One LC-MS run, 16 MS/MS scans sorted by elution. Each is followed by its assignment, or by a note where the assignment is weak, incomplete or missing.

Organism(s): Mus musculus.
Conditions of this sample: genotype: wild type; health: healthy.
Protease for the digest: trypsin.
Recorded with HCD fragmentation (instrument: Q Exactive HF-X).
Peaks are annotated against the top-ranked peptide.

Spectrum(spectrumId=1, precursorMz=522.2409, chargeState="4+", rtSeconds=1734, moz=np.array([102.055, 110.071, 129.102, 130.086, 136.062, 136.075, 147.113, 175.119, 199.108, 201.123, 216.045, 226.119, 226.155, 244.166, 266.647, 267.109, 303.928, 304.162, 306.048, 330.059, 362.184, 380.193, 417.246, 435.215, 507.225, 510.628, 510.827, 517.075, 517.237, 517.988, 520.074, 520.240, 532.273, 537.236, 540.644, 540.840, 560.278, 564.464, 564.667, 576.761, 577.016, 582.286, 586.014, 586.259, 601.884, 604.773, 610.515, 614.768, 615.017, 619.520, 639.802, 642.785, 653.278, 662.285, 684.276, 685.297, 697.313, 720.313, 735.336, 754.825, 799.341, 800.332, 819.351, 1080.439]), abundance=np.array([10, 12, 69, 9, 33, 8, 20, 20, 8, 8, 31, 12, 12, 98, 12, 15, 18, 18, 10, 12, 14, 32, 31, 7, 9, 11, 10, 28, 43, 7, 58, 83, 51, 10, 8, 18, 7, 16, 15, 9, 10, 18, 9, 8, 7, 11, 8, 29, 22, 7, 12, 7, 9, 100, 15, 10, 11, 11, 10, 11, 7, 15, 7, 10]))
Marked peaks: y1 +K = 147.113 | y9^2 = 582.286 | y10^2 +D = 639.802 | y11^2 +D = 697.313 | y12^2 +D = 754.825 | y13^3 +T = 537.236 | b2 +HE = 267.109 | b3 +L = 380.193 | y1-H2O = 129.102 | y1-NH3 = 130.086 | b3-H2O = 362.184 | b5-H2O = 560.278 | precursor-NH3^4 = 517.988 | Imm-E = 102.055 | Imm-H = 110.071 | Imm-Y = 136.075
Putative peptide: HELPTDDDSYEEHKKDK
Confidence in the match: fairly confident, 90%
Theoretical neutral mass: 2084.9287 Da
Bond coverage: 8 of 16
Protein's organism: Mus musculus
Measured neutral mass: 2084.934 Da
Stretches of unproven order: H1-E2, S9-D16

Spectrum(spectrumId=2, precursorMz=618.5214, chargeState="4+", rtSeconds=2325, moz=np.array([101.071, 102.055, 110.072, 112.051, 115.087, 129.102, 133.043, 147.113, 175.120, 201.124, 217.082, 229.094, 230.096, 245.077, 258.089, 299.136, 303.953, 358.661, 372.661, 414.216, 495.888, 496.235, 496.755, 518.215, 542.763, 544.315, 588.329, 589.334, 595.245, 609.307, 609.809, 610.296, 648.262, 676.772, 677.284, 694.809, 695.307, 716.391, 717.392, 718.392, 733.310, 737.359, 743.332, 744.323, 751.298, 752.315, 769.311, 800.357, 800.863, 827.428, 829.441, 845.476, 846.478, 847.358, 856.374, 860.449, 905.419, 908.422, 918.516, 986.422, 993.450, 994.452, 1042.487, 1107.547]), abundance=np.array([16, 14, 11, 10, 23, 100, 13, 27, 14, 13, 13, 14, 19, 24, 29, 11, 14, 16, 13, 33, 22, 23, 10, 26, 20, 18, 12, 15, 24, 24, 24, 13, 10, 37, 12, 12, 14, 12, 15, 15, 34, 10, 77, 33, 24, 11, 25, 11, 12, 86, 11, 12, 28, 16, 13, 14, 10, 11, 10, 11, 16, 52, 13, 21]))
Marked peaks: y1 +R = 175.120 | y7 = 905.419 | y8 +H = 1042.487 | y11^2 +C(+57.02)SV = 694.809 | y12^2 +P = 743.332 | y12^3 = 495.888 | y13^2 +N = 800.357 | b4 = 518.215 | b6 +PE = 744.323 | b6^2 = 372.661 | b8 +QN = 986.422 | b5-H2O^2 = 299.136 | Imm-Q = 101.071 | Imm-E = 102.055 | Imm-H = 110.072 | Imm-C(cam) = 133.043 | y11^2 iso1 = 695.307 | y13^2 iso1 = 800.863
Putative peptide: SC(+57.02)RNPEQNPC(+57.02)SVHAQC(+57.02)IEER
Confidence in the match: fairly confident, 90%
Theoretical neutral mass: 2470.0536 Da
Bond coverage: 8 of 19
Protein's organism: Mus musculus
Measured neutral mass: 2470.056 Da
Stretches of unproven order: S1-N4, P5-E6, C10-V12, A14-E19

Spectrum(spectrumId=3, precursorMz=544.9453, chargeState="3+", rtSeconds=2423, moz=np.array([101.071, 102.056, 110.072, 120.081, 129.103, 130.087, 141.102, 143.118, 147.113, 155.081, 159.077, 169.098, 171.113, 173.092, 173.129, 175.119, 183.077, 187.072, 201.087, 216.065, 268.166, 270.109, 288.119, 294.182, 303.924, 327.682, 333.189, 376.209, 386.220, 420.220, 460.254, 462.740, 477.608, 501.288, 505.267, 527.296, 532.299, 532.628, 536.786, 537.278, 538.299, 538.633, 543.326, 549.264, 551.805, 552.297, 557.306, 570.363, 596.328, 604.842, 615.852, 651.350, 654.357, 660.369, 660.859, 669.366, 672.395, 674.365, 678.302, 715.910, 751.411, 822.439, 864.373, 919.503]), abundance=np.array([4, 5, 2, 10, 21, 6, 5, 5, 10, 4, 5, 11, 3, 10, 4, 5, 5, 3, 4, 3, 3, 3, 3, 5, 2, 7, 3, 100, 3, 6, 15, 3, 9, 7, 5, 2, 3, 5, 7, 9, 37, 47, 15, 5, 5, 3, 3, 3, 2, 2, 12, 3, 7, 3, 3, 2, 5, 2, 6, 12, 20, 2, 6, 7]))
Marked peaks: y1 +R = 175.119 | y3 +AS = 333.189 | y4 +S = 420.220 | y5 +E = 549.264 | y6 +E = 678.302 | y8 +GE = 864.373 | b6 = 570.363 | b2-NH3 = 169.098 | b3-H2O^2 = 141.102 | Imm-Q = 101.071 | Imm-E = 102.056
Putative peptide: GKLATVAQGEEESASR
Confidence in the match: fairly confident, 90%
Theoretical neutral mass: 1631.8115 Da
Bond coverage: 7 of 15
Protein's organism: Mus musculus
Measured neutral mass: 1631.814 Da
Stretches of unproven order: G1-V6, A7-Q8, G9-E10, A14-S15

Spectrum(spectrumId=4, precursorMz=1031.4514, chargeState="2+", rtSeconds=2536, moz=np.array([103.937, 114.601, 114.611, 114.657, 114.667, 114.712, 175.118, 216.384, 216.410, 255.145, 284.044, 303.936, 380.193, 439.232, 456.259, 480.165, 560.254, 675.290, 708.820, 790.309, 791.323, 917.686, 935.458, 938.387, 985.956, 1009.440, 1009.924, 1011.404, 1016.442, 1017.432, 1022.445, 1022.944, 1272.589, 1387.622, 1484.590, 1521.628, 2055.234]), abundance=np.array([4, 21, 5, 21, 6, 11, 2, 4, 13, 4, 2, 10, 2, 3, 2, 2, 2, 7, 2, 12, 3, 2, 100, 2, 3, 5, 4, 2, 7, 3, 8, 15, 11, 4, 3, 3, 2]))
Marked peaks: y1 +R = 175.118 | y4 +PSP = 456.259 | y11 = 1272.589 | y12 +D = 1387.622 | b5 = 560.254 | b6 +D = 675.290 | b7 +D = 790.309 | y2-NH3 = 255.145 | y4-NH3 = 439.232 | precursor-H2O^2 = 1022.445 | precursor-NH3^2 = 1022.944
Putative peptide: SGC(+57.02)VRDDTYQSYSSPSPR
Confidence in the match: fairly confident, 90%
Theoretical neutral mass: 2060.8858 Da
Bond coverage: 5 of 17
Protein's organism: Mus musculus
Measured neutral mass: 2060.888 Da
Stretches of unproven order: S1-R5, T8-S14, P15-P17

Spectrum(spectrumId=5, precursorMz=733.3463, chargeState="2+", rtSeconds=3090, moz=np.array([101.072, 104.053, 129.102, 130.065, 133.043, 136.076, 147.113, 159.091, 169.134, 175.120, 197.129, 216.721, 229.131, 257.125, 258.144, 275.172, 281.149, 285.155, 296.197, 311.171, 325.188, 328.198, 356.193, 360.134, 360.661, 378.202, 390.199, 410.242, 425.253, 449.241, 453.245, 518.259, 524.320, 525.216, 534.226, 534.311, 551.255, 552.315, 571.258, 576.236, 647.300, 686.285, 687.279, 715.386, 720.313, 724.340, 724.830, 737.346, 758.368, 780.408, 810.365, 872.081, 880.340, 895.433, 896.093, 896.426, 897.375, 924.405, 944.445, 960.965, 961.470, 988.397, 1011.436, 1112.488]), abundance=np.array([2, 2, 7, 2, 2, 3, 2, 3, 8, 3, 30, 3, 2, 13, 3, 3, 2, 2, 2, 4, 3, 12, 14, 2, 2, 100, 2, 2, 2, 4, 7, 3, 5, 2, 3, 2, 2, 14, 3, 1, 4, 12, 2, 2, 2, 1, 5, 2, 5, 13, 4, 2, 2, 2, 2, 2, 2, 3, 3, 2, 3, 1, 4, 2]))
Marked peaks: y1 +R = 175.120 | y6 = 780.408 | y7 +D = 895.433 | b5 = 571.258 | b6 +D = 686.285 | b8 +PL = 896.426 | precursor-H2O^2 = 724.340 | precursor-NH3^2 = 724.830 | Imm-Q = 101.072 | Imm-M = 104.053 | Imm-Y = 136.076
Putative peptide: RQNGDDPLMTYR
Confidence in the match: fairly confident, 90%
Theoretical neutral mass: 1464.6780 Da
Bond coverage: 4 of 11
Protein's organism: Mus musculus
Measured neutral mass: 1464.678 Da
Stretches of unproven order: R1-D5, P7-L8, M9-Y11
Apparently also in the isolation window: QDGHLWC(+57.02)STTSNYEQDQK (3+, m/z 732.98): y1 = 147.113 | y2 = 275.172 | y3 = 390.199 | y4 = 518.259 | b5 = 551.255 | y5 = 647.300 | y6 = 810.365 | y7 = 924.405 | y8 = 1011.436 | y9 = 1112.488

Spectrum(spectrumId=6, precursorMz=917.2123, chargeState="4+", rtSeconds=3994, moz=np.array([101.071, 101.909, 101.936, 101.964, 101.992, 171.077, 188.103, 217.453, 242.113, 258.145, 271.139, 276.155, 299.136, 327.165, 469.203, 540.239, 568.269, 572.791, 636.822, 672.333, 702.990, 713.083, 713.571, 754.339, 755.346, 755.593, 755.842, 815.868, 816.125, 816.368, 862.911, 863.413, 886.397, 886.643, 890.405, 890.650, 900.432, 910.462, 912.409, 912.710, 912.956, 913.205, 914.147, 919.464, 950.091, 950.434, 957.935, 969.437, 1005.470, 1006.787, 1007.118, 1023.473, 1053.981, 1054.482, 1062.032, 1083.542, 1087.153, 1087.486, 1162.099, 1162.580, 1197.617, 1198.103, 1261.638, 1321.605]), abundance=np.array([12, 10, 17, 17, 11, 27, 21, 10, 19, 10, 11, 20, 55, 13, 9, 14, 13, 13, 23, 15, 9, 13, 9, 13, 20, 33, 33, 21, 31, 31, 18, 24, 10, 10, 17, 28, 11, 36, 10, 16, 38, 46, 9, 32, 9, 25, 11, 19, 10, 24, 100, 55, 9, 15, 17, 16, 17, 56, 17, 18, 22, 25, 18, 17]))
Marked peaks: y19^2 = 1062.032 | y21^2 +SL = 1162.099 | y22^2 +A = 1197.617 | y23^2 +Q = 1261.638 | y25^3 +PH = 919.464 | b8 = 910.462 | b10^2 +PH = 572.791 | b11^2 +Q = 636.822 | b12^2 +A = 672.333 | precursor-H2O^4 = 912.710 | precursor-NH3^4 = 912.956 | Imm-Q = 101.071 | precursor-NH3^4 iso1 = 913.205
Putative peptide: RTPLPSEEPHQASLSSTLQRPSSLSSQQSWSTR
Confidence in the match: tentative, 60%
Measured neutral mass: 3664.820 Da

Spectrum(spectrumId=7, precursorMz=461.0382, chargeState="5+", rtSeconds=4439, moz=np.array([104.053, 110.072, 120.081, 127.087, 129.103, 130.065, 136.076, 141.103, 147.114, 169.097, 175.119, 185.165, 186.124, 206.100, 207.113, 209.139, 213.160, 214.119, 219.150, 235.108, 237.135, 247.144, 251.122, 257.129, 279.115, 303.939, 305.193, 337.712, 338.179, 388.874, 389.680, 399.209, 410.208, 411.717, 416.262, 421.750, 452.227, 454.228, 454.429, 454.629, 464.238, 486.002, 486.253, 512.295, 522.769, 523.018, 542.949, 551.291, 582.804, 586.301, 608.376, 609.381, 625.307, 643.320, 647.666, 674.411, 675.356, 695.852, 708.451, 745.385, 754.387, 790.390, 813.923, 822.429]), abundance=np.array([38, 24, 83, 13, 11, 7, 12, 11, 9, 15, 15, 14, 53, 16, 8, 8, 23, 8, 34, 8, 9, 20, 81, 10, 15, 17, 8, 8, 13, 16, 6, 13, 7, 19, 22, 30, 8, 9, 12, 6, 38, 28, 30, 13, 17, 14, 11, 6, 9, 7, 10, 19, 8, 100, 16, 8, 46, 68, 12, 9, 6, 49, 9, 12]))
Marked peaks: y1 +R = 175.119 | y4 +GAI = 416.262 | y10^2 = 582.804 | y10^3 = 388.874 | y12^2 +PE = 695.852 | y12^3 = 464.238 | y13^2 +V = 745.385 | y14^2 +H = 813.923 | y14^3 = 542.949 | y17^3 +SNL = 647.666 | b2 +NV = 214.119 | b6 = 675.356 | a2 = 186.124 | int(SNLH) = 452.227 | Imm-H = 110.072 | Imm-F = 120.081
Putative peptide: NVFSNLHVPEDRPGWHGAIR
Confidence in the match: fairly confident, 90%
Theoretical neutral mass: 2300.1563 Da
Bond coverage: 8 of 19
Protein's organism: Mus musculus
Measured neutral mass: 2300.155 Da
Stretches of unproven order: N1-V2, S4-L6, P9-E10, D11-H16, G17-I19

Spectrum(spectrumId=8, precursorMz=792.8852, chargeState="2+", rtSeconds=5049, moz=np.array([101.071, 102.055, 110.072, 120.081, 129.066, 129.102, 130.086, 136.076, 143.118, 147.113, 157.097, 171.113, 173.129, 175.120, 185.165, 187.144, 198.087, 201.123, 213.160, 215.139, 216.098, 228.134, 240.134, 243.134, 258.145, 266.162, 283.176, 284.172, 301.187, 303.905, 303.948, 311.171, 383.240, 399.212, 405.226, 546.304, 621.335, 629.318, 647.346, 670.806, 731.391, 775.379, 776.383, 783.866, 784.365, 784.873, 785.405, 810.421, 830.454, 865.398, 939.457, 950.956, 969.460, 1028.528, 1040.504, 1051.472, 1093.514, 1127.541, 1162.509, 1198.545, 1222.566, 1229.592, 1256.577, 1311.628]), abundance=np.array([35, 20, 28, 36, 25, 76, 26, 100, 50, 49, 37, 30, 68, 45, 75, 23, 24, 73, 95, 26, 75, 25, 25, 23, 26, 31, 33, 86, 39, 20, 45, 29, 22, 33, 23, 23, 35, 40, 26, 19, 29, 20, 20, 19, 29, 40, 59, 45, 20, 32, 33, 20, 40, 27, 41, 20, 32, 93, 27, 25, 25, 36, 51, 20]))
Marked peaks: y1 +R = 175.120 | y3 +VM = 405.226 | y7 = 969.460 | b10-H2O = 1162.509 | a1 = 102.055 | precursor-H2O^2 = 783.866 | precursor-NH3^2 = 784.365 | Imm-Q = 101.071 | Imm-Y = 136.076 | precursor-NH3^2 iso1 = 784.873
Putative peptide: EQTGSIC(+57.02)QYLVMR
Confidence in the match: tentative, 55%
Measured neutral mass: 1583.756 Da

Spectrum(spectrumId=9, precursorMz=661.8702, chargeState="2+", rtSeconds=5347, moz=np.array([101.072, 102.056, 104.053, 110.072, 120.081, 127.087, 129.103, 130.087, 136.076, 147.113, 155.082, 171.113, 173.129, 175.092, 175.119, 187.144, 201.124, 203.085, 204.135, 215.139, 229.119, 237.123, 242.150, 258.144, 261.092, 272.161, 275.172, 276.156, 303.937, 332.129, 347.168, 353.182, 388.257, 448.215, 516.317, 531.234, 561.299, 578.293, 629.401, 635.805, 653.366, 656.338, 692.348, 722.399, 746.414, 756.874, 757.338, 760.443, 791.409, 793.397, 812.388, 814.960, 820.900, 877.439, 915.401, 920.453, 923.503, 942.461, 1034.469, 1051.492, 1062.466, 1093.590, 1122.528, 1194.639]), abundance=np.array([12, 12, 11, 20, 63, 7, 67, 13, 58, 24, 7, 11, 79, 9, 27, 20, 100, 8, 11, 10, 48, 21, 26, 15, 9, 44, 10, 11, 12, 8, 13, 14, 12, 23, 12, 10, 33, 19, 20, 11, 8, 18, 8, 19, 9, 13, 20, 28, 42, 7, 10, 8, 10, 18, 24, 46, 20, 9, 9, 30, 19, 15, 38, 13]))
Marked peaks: y1 +R = 175.119 | y4 +LID = 516.317 | y6 +TE = 746.414 | y9 +SFL = 1093.590 | y10 +T = 1194.639 | Imm-E = 102.056 | Imm-F = 120.081
Putative peptide: KTSFLTELIDR
Confidence in the match: fairly confident, 90%
Theoretical neutral mass: 1321.7242 Da
Bond coverage: 5 of 10
Protein's organism: Mus musculus
Measured neutral mass: 1321.726 Da
Stretches of unproven order: S3-L5, T6-E7, L8-D10
Apparently also in the isolation window: C(+57.02)VRDPETGFYMLQLAGK (3+, m/z 662.33): y1 = 147.113 | y2 = 204.135 | y3 = 275.172 | y4 = 388.257 | b4 = 531.234 | y6 = 629.401 | y7 = 760.443 | b8 = 915.401 | y8 = 923.503 | b9 = 1062.466

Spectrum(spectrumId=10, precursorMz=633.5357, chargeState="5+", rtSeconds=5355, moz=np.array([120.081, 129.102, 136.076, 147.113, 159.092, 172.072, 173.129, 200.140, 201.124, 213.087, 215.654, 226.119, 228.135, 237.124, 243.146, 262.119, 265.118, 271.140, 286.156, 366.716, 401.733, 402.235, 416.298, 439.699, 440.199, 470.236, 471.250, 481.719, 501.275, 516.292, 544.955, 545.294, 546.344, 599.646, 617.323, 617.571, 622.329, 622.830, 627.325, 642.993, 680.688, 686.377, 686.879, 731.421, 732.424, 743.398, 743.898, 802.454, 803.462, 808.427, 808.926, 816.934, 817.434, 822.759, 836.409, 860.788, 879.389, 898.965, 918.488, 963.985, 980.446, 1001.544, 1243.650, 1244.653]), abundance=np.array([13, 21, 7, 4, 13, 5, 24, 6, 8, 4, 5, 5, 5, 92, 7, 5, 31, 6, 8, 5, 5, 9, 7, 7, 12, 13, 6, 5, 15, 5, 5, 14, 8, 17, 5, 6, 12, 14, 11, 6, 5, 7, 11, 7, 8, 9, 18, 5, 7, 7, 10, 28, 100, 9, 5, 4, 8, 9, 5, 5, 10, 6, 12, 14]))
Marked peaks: y9 = 1001.544 | y9^2 = 501.275 | y18^2 = 963.985 | y18^3 = 642.993 | y19^3 +I = 680.688 | y23^3 = 822.759 | b2 +SL = 201.124 | b5 +GNV = 471.250 | a2 = 173.129 | Imm-Y = 136.076
Putative peptide: SLGNVINPDTIISGGKDHSKEPPYGADILR
Confidence in the match: tentative, 60%
Measured neutral mass: 3162.642 Da

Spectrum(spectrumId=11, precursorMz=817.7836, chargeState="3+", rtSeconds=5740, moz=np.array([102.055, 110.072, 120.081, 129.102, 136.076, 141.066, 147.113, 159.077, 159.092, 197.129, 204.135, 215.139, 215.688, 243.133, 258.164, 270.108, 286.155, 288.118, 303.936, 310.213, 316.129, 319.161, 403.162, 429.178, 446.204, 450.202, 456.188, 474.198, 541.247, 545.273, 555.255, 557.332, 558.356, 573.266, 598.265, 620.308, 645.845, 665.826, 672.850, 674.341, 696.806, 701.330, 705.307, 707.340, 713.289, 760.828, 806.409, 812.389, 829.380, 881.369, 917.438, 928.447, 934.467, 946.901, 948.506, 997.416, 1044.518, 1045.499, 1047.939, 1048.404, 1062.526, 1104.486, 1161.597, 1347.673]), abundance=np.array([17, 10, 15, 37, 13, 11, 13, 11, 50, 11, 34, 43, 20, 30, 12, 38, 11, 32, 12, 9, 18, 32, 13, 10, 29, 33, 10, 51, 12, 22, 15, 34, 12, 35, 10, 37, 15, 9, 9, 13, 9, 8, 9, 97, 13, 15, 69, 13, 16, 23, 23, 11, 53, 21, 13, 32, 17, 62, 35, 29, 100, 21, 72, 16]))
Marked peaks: y1 +K = 147.113 | b7 = 806.409 | b11^2 = 645.845 | y1-H2O = 129.102 | Imm-E = 102.055 | Imm-H = 110.072 | Imm-F = 120.081
Putative peptide: IANHLQELNKELSGIQQGFLAK
Confidence in the match: tentative, 60%
Measured neutral mass: 2450.329 Da

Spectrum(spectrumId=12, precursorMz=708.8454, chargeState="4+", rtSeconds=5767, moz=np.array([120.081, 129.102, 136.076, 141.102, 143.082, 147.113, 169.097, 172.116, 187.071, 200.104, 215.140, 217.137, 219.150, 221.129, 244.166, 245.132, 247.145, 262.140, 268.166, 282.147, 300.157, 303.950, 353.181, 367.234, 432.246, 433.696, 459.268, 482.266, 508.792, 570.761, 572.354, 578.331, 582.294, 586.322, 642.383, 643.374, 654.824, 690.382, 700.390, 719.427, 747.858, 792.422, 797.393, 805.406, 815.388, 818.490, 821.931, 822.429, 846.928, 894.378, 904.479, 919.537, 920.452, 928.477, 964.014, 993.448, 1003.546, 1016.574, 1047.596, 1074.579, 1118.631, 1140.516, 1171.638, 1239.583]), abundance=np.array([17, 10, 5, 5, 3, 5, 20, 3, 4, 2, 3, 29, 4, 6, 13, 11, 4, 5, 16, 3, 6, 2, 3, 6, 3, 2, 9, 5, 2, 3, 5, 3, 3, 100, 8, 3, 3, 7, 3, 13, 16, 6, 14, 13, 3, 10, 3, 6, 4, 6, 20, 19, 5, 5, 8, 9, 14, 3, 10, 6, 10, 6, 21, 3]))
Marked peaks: y1 +K = 147.113 | y2 +D = 262.140 | y4 +GI = 432.246 | y6 +PI = 642.383 | y12^2 = 654.824 | y14^2 +GE = 747.858 | y15^2 +V = 797.393 | y16^2 +V = 846.928 | b7 = 894.378 | b8 +V = 993.448 | b9 +F = 1140.516 | b9^2 = 570.761 | b10 +V = 1239.583 | y1-H2O = 129.102 | a2 = 221.129 | Imm-F = 120.081
Putative peptide: TFDC(+57.02)RDVVFVVGEGEDHDIPIGIDK
Confidence in the match: fairly confident, 90%
Theoretical neutral mass: 2831.3436 Da
Bond coverage: 10 of 24
Protein's organism: Mus musculus
Measured neutral mass: 2831.352 Da
Stretches of unproven order: T1-V7, G12-E13, G14-I19, P20-I21, G22-I23
Apparently also in the isolation window: MIPAVVDGEFLPK (2+, m/z 708.38): y2 = 244.166 | b2 = 245.132 | y6 = 690.382 | y7 = 805.406 | y8 = 904.479 | y9 = 1003.546 | y10 = 1074.579 | y11 = 1171.638

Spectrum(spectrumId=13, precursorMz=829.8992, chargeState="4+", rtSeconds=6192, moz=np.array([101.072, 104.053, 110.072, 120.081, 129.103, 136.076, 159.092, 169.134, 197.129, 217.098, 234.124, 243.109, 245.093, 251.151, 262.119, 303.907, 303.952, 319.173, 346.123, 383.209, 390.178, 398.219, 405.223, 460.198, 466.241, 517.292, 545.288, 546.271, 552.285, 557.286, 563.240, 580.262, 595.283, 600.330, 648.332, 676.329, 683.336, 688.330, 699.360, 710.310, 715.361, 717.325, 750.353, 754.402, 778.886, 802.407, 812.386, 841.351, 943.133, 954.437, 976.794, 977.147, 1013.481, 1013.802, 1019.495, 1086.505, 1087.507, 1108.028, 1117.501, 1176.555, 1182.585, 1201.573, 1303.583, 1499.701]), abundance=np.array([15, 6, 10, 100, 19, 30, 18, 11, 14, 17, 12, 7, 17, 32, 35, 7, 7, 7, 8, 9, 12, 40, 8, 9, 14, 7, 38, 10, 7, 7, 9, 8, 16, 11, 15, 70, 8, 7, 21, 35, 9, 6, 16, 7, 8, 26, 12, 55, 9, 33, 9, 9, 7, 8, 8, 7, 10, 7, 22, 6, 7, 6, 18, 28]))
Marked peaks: y3 +GSR = 319.173 | y4 +F = 466.241 | y5 +E = 595.283 | y6 +D = 710.310 | y7 +M = 841.351 | y8 +I = 954.437 | y9 +Y = 1117.501 | y10 +W = 1303.583 | y12 +PV = 1499.701 | y12^2 = 750.353 | b2 +FN = 262.119 | b3 +Q = 390.178 | y17-H2O^2 = 1019.495 | b2-NH3 = 245.093 | b9-NH3 = 1086.505 | a2 = 234.124 | int(VP-CO) = 169.134 | int(VP) = 197.129 | int(NQ) = 243.109 | int(PVW) = 383.209 | int(PVWY) = 546.271 | Imm-Q = 101.072 | Imm-M = 104.053 | Imm-H = 110.072 | Imm-F = 120.081 | Imm-Y = 136.076 | Imm-W = 159.092
Putative peptide: FNQTYQLAHGTAEEKVPVWYIMDEFGSR
Confidence in the match: fairly confident, 90%
Theoretical neutral mass: 3315.5659 Da
Bond coverage: 11 of 27
Protein's organism: Mus musculus
Measured neutral mass: 3315.568 Da
Stretches of unproven order: F1-N2, T4-V16, P17-V18, G26-R28

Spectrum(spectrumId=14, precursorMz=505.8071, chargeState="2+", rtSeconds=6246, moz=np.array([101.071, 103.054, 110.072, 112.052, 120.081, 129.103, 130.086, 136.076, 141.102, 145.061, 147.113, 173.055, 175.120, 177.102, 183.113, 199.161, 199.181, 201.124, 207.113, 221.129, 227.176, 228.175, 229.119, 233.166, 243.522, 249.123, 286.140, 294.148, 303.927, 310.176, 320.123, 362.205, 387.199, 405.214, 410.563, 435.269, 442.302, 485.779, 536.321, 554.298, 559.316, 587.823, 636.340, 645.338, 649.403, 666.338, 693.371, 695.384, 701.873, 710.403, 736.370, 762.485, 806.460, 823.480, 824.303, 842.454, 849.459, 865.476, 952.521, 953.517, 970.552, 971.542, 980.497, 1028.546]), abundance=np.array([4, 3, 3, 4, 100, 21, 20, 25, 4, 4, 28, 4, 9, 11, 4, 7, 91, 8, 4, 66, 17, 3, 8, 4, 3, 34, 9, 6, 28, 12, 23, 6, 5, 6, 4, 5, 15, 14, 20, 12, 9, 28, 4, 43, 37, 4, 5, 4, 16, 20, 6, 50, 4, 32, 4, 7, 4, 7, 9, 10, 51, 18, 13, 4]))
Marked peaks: y1 +R = 175.120 | y3 +FI = 435.269 | y4 +T = 536.321 | y5 +L = 649.403 | y6 +I = 762.485 | b2 +TF = 249.123 | b3 +I = 362.205 | a2 = 221.129 | Imm-F = 120.081
Putative peptide: TFILTFIR
Confidence in the match: confident, 99%
Theoretical neutral mass: 1009.5961 Da
Bond coverage: 5 of 7
Protein's organism: Mus musculus
Measured neutral mass: 1009.600 Da
Stretches of unproven order: T1-F2, F6-I7
Apparently also in the isolation window: LLDGFFIRPFYK (3+, m/z 505.95): y1 = 147.113 | b2 = 227.176 | y2 = 310.176 | y4 = 554.298 | y5 = 710.403 | y6 = 823.480 | y7 = 970.552

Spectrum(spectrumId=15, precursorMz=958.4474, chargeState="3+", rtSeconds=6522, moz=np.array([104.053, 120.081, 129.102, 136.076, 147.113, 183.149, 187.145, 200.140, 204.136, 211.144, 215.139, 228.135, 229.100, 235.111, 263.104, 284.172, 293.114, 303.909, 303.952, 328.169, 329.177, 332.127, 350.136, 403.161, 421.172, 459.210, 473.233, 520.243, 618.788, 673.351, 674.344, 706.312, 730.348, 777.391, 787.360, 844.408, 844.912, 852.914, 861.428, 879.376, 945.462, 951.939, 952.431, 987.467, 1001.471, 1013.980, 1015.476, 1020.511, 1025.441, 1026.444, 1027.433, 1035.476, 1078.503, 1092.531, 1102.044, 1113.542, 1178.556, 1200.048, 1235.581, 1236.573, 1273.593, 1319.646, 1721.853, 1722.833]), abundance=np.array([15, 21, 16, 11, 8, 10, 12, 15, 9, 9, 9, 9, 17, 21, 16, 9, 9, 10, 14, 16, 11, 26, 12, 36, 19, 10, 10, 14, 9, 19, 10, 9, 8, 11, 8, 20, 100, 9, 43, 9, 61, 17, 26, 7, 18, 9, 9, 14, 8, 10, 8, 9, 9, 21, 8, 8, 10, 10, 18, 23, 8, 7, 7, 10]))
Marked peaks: y1 +K = 147.113 | y2 +H = 284.172 | y7 = 945.462 | y7^2 = 473.233 | y8 +F = 1092.531 | y10 +NL = 1319.646 | y14 = 1721.853 | y14^2 = 861.428 | b2 +DF = 263.104 | b3 +S = 350.136 | b4 +A = 421.172 | b5 +V = 520.243 | b7 +EG = 706.312 | y1-H2O = 129.102 | y14-NH3^2 = 852.914 | b3-H2O = 332.127 | b4-H2O = 403.161 | b8-H2O = 787.360 | a2 = 235.111 | int(NL-CO) = 200.140 | int(NL) = 228.135 | Imm-M = 104.053 | Imm-F = 120.081 | Imm-Y = 136.076
Putative peptide: DFSAVEGVSMEPGTFNLFPC(+57.02)YQIHK
Confidence in the match: fairly confident, 90%
Theoretical neutral mass: 2872.3200 Da
Bond coverage: 11 of 24
Protein's organism: Mus musculus
Measured neutral mass: 2872.320 Da
Stretches of unproven order: D1-F2, E6-G7, V8-E11, P12-F15, N16-L17, P19-I23

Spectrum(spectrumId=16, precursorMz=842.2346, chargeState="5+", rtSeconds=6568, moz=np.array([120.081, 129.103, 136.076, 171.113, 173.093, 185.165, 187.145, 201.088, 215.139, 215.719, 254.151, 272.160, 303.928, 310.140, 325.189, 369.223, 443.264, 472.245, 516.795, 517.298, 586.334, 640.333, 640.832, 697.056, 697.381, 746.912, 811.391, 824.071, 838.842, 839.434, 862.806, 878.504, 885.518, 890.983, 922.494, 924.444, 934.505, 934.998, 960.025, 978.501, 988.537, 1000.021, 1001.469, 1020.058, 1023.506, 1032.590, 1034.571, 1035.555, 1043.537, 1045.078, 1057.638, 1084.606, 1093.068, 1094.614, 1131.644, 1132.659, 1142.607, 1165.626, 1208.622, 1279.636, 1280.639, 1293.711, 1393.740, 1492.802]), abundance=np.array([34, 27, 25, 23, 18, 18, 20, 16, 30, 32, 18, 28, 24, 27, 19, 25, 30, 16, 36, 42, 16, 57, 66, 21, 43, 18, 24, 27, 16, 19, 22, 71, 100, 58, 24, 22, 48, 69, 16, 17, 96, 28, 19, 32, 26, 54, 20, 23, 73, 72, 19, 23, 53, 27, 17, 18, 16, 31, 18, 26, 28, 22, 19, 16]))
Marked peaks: y16^2 = 878.504 | y17^2 +Y = 960.025 | y18^2 +G = 988.537 | y19^2 +I = 1045.078 | y19^3 = 697.056 | y20^2 +V = 1094.614 | y24^2 = 1293.711 | y24^3 = 862.806 | b2 +LG = 171.113 | b3 +T = 272.160 | b5 +AE = 472.245 | b16^2 = 811.391 | b18^2 +PE = 924.444 | y1-H2O = 129.103 | b3-H2O = 254.151 | b4-H2O = 325.189 | b20-H2O^2 = 1001.469 | precursor-NH3^5 = 838.842 | Imm-F = 120.081 | Imm-Y = 136.076
Putative peptide: LGTAEIEDAMADHPAVPETAVIGYPHDIKGEAAFAFIVLK
Confidence in the match: fairly confident, 90%
Theoretical neutral mass: 4206.1347 Da
Bond coverage: 10 of 39
Protein's organism: Mus musculus
Measured neutral mass: 4206.137 Da
Stretches of unproven order: L1-G2, A4-E5, I6-V16, P17-E18, T19-A20, P25-K40